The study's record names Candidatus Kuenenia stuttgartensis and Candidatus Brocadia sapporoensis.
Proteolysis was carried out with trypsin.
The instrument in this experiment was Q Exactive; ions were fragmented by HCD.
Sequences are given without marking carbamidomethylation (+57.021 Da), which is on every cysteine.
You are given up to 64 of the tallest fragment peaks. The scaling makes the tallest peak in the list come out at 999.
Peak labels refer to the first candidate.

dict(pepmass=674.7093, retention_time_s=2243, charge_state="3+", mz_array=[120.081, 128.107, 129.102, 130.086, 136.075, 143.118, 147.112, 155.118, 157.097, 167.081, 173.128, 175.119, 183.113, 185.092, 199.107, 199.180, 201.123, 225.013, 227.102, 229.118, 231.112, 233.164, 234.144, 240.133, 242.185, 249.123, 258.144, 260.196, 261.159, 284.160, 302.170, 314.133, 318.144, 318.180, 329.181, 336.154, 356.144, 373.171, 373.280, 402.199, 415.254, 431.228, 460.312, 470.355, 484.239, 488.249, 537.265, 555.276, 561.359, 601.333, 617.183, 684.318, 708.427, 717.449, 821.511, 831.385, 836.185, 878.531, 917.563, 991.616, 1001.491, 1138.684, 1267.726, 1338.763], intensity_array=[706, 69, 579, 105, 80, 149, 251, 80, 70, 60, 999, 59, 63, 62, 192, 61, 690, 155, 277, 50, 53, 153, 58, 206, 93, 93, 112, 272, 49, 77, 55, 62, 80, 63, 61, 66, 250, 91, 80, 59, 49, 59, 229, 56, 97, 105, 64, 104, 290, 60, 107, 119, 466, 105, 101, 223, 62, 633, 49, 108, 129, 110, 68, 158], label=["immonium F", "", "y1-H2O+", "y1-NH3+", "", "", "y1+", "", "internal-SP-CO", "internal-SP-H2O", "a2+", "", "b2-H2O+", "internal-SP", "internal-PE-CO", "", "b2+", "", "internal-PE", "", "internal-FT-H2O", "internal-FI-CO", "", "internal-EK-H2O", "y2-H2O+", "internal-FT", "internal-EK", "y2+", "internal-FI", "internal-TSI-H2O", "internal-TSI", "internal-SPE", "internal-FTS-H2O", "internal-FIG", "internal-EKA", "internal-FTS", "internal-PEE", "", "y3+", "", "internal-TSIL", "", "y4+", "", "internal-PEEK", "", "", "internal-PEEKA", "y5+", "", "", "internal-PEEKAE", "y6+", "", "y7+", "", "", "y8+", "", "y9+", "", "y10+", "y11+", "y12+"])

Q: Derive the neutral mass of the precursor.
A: Applying (m/z − 1.00728) × 3 yields 2021.106 Da.

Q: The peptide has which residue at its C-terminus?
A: The residue is lysine (K).

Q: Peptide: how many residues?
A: Residues: 18.

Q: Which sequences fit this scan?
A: ISPEEKAEFIGLFTSILK
How sure: high, 99%

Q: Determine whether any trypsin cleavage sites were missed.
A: 1 skipped, after K6.

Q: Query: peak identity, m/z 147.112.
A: You are looking at y1+ at m/z 147.112, which corresponds to the last residue (K), charge 1+.